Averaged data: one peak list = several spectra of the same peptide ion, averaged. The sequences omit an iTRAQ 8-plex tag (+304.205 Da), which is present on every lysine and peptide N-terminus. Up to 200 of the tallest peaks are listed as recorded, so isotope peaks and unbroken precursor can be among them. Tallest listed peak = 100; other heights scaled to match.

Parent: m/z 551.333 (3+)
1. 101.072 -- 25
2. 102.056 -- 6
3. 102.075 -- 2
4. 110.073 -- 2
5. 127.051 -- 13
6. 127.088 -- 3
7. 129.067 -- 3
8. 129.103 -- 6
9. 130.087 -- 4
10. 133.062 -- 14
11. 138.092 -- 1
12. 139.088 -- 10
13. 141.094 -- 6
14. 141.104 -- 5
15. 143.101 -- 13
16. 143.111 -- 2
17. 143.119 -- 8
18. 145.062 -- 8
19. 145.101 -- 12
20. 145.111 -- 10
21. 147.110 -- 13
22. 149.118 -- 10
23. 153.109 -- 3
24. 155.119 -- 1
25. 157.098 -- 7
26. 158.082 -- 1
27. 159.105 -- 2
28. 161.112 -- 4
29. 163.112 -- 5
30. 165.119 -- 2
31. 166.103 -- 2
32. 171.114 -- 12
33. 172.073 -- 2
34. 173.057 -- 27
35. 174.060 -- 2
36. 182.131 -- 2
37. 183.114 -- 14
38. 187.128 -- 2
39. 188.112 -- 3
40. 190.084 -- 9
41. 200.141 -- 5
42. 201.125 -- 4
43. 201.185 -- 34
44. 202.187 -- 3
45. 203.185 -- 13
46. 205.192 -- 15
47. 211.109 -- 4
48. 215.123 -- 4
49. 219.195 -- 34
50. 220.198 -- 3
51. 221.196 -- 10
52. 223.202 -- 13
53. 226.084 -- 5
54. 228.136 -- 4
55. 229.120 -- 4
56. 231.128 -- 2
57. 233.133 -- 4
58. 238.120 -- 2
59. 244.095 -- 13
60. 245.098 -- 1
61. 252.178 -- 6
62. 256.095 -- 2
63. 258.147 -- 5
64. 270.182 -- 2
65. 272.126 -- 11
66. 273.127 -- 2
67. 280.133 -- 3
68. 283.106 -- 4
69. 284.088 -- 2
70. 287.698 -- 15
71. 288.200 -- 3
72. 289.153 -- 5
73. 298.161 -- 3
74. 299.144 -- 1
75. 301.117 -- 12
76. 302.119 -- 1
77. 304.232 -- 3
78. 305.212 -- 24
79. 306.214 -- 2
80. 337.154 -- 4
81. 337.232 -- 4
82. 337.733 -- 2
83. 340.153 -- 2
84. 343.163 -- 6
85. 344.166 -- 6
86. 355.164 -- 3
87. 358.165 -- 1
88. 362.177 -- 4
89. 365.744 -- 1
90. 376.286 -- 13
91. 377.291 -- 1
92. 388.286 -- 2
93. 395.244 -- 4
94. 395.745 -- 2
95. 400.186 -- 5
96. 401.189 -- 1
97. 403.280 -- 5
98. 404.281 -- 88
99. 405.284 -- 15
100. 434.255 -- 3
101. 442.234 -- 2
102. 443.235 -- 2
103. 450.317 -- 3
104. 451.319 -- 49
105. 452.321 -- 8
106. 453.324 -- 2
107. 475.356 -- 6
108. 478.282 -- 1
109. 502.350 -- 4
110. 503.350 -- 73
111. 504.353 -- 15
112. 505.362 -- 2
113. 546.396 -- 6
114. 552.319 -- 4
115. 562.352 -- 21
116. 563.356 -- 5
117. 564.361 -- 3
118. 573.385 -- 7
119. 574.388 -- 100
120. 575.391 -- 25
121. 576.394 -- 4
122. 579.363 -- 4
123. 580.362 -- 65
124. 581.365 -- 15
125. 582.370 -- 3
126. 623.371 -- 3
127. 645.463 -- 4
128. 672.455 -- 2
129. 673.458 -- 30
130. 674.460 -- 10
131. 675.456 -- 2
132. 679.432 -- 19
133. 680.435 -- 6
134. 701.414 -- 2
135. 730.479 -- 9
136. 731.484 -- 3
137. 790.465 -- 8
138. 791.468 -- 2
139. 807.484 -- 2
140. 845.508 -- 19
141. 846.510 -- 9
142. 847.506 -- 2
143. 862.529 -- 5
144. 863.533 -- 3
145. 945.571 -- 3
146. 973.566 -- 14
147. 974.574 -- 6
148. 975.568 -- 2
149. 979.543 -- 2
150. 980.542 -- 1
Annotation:
* 451.32 = y1
* 580.36 = y2
* 679.43 = y3
* 807.48 = y4
* 979.54 = y6
* 404.28 = b1
* 503.35 = b2
* 574.39 = b3
* 673.46 = b4
* 730.48 = b5
* 845.51 = b6
* 973.57 = b7
* 562.35 = y2-18
* 790.47 = y4-17
* 395.24 = y4-18(2+)
* 376.29 = a1
* 475.36 = a2
* 546.40 = a3
* 645.46 = a4
* 945.57 = a7
* 129.10 = VG-28 internal
* 143.12 = VA-28 internal
* 145.06 = GD-28 internal
* 157.10 = VG internal
* 171.11 = VA internal
* 173.06 = GD internal
* 200.14 = QV-28 internal
* 201.13 = VE-28 internal
* 211.11 = VE-18 internal
* 228.14 = QV internal
* 229.12 = VE internal
* 244.10 = DQ internal
* 270.18 = VAV internal
* 272.13 = VGD internal
* 301.12 = GDQ internal
* 343.16 = DQV internal
* 400.19 = VGDQ internal
* 101.07 = imm Q
* 102.06 = imm E
* 305.21 = intact tag
* 102.08 = imm Q+i
* 174.06 = GD internal+i
* 245.10 = DQ internal+i
* 273.13 = VGD internal+i
* 302.12 = GDQ internal+i
* 306.21 = intact tag+i
* 377.29 = a1+i
* 395.75 = y4-18(2+)+i
* 401.19 = VGDQ internal+i
* 405.28 = b1+i
* 452.32 = y1+i
* 453.32 = y1+2i
* 504.35 = b2+i
* 505.36 = b2+2i
* 563.36 = y2-18+i
* 564.36 = y2-18+2i
* 575.39 = b3+i
* 576.39 = b3+2i
* 581.37 = y2+i
* 582.37 = y2+2i
* 674.46 = b4+i
* 675.46 = b4+2i
* 680.44 = y3+i
* 731.48 = b5+i
* 791.47 = y4-17+i
* 846.51 = b6+i
* 847.51 = b6+2i
* 974.57 = b7+i
* 975.57 = b7+2i
* 980.54 = y6+i
Best candidate: VVAVGDQVEK - 99%
PTMs: only the fixed ones; Elemental formula: C59[13C]14H126N18[15N]2O22; Intensity explained: 66%; Backbone bonds with an ion: 9 of 9; Protein match: Aldehyde reductase YahK (yahK, P75691); Order taken from the database: none

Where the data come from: Organism(s): Escherichia coli. Fragmentation = HCD.